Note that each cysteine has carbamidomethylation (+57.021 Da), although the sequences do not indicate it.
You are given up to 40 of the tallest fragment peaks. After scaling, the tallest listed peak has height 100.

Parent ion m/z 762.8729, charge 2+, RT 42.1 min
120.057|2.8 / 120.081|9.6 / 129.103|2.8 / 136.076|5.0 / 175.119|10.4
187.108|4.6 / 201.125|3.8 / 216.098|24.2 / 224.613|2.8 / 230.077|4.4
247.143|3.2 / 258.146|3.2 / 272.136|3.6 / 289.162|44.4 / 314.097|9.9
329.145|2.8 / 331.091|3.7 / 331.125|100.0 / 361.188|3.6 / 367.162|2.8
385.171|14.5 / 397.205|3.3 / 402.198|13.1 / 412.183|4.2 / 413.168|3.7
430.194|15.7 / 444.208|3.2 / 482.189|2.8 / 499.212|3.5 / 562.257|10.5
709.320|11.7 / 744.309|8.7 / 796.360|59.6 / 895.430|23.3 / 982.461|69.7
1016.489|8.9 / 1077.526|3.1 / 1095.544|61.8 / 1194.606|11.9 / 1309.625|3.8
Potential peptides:
1. TNDVLSVSFSADNR (0.99)
Calculated monoisotopic mass: 1523.7216 Da; Share of listed intensity explained: 87%; Cleavages seen: 10 of 13; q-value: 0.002; Species: Sordaria macrospora; Precursor neutral mass: 1523.731 Da; Termini: one end was not made by the enzyme
Interpreted peaks:
mz,ion
331.125,b3
982.461,y9
1095.544,y10
796.360,y7
289.162,y2
216.098,b2
895.430,y8
430.194,b4
402.198,a4
1194.606,y11
709.320,y6
562.257,y5
175.119,y1
314.097,b3-NH3
120.081,immonium F
187.108,int(SV)
230.077,int(ND)
412.183,b4-H2O
201.125,int(LS)
413.168,b4-NH3
272.136,y2-NH3
1077.526,y10-H2O
329.145,int(NDV)

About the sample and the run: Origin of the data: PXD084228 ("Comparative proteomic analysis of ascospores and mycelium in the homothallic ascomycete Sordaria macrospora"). This sample is of Sordaria macrospora origin. Sample conditions: genotype: wild type; medium: SWG medium. Peptides were generated by digestion with trypsin. Mass spectrometer: Q Exactive HF. Fragmentation method: HCD.